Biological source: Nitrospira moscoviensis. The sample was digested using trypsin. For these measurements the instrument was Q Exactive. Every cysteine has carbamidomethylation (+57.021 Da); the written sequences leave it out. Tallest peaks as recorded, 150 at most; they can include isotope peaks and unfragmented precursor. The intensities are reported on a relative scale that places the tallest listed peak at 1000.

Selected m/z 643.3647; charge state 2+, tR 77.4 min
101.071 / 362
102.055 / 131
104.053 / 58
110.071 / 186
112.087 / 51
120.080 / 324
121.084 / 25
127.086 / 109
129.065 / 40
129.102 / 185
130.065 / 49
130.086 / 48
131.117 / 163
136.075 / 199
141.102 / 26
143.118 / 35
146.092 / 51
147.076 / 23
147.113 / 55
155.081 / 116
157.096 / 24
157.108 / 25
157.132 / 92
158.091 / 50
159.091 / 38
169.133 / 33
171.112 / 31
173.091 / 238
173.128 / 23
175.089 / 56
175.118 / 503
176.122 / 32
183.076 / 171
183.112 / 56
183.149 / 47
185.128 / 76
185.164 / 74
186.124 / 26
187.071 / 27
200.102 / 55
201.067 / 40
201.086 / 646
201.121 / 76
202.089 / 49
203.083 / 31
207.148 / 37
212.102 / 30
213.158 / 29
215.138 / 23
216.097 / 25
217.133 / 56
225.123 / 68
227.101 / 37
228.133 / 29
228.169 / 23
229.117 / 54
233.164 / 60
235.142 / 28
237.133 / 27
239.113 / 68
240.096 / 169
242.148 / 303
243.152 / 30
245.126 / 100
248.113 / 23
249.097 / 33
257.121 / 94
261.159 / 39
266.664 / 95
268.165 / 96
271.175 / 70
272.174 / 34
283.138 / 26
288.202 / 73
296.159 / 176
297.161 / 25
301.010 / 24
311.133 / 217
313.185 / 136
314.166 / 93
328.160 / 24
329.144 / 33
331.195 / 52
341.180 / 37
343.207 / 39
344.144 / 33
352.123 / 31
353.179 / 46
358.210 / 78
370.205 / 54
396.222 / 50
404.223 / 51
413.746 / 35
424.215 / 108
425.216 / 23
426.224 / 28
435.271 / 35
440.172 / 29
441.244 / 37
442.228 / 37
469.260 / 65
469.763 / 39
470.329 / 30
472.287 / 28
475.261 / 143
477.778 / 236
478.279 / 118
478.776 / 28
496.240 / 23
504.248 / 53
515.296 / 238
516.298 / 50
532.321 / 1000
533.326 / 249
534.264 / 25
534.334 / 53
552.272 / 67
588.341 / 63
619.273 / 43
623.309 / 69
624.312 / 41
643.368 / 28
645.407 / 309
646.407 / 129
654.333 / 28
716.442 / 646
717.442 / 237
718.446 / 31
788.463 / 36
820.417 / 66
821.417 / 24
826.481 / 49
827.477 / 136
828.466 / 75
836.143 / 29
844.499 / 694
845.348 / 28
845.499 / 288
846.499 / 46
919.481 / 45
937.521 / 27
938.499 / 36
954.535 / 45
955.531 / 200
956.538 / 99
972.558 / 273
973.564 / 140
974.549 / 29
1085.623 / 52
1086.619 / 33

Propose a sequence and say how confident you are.
EALQQALPFLR, 0.99

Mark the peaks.
101.071: imm Q | 102.055: a1 | 112.087: imm R-NH3 | 120.080: imm F | 121.084: imm F M+1 | 157.108: y1-H2O | 157.132: internal-AL-CO | 158.091: y1-NH3 | 173.091: a2 | 175.118: y1 | 176.122: y1 M+1 | 183.076: b2-H2O | 185.128: internal-AL | 200.102: internal-QA | 201.086: b2 | 202.089: b2 M+1 | 217.133: internal-PF-CO | 233.164: internal-FL-CO | 242.148: internal-LQ | 243.152: internal-LQ M+1 | 245.126: internal-PF | 257.121: internal-QQ | 261.159: internal-FL | 271.175: y2-NH3 | 288.202: y2 | 296.159: b3-H2O | 297.161: b3-H2O M+1 | 313.185: internal-ALQ | 314.166: b3 | 328.160: internal-QQA | 358.210: internal-LPF | 370.205: internal-LQQ | 424.215: b4-H2O | 425.216: b4-H2O M+1 | 435.271: y3 | 441.244: internal-ALQQ | 442.228: b4 | 515.296: y4-NH3 | 516.298: y4-NH3 M+1 | 532.321: y4 | 533.326: y4 M+1 | 552.272: b5-H2O | 623.309: b6-H2O | 624.312: b6-H2O M+1 | 643.368: precursor²⁺ | 645.407: y5 | 646.407: y5 M+1 | 716.442: y6 | 717.442: y6 M+1 | 718.446: y6 M+2 | 827.477: y7-NH3 | 844.499: y7 | 845.499: y7 M+1 | 846.499: y7 M+2 | 955.531: y8-NH3 | 956.538: y8-NH3 M+1 | 972.558: y8 | 973.564: y8 M+1

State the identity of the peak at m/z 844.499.
That peak, m/z 844.499, is y7: the last 7 residues (QALPFLR), charge 1+.